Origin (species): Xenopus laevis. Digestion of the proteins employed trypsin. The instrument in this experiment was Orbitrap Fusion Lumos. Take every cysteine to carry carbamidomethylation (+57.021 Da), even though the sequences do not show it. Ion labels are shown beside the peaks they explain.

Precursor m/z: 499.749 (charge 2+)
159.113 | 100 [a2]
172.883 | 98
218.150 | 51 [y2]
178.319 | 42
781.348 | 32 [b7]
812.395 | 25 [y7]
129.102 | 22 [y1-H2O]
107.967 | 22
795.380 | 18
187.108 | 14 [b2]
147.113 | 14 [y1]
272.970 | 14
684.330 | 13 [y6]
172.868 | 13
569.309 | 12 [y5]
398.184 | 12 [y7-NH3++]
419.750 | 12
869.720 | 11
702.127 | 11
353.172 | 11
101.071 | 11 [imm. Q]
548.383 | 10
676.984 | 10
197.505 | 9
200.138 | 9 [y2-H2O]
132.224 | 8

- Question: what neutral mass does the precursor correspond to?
  A neutral mass of 997.483 Da follows from (m/z − 1.00728) × 2.

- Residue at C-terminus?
  K (lysine).

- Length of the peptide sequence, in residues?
  Number of residues: 9.

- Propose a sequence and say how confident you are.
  {"SVQDHVDAK": "confident"}

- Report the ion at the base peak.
  The m/z 159.113 peak is a2, meaning the first 2 residues (SV), charge 1+, minus CO.

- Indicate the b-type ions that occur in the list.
  b2 and b7.